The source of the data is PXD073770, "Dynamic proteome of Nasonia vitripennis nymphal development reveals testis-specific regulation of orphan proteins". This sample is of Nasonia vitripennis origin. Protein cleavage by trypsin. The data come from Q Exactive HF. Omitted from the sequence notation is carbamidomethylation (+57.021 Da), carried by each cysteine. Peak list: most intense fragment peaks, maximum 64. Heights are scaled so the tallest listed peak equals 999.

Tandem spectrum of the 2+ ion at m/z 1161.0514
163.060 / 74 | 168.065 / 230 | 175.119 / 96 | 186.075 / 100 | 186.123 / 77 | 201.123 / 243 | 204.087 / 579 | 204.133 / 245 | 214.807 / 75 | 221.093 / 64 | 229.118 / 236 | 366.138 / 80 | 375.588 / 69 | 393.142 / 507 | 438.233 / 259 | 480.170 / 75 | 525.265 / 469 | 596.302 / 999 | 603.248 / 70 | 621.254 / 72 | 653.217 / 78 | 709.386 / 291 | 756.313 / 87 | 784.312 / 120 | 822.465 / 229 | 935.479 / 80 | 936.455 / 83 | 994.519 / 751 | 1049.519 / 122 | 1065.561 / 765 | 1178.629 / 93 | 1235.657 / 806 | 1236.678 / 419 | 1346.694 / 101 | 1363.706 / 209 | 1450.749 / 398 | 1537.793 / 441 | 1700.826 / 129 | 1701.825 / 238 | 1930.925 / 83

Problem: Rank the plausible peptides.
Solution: DIYGGDYSSQGLAGDLIASSFGK
Probability: 0.99

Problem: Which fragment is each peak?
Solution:
y2 204.133
y4 438.233
y5 525.265
y6 596.302
y7 709.386
y8 822.465
y10 994.519
y11 1065.561
y12 1178.629
y13 1235.657
y14 1363.706
y15 1450.749
y16 1537.793
y17 1700.826
b2 229.118
b6 621.254
b7 784.312
y2-H2O 186.123
y14-NH3 1346.694
a2 201.123
a7 756.313
internal YG 221.093
y17 iso1 1701.825

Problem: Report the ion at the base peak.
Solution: Ion: y6. m/z: 596.302. Corresponds to the last 6 residues (ASSFGK), charge 1+.

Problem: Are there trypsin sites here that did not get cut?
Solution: None.

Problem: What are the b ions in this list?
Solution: b2, b6 and b7.

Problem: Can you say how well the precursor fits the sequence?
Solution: Compared with the calculated m/z (1161.0502), the error amounts to +1.0 ppm.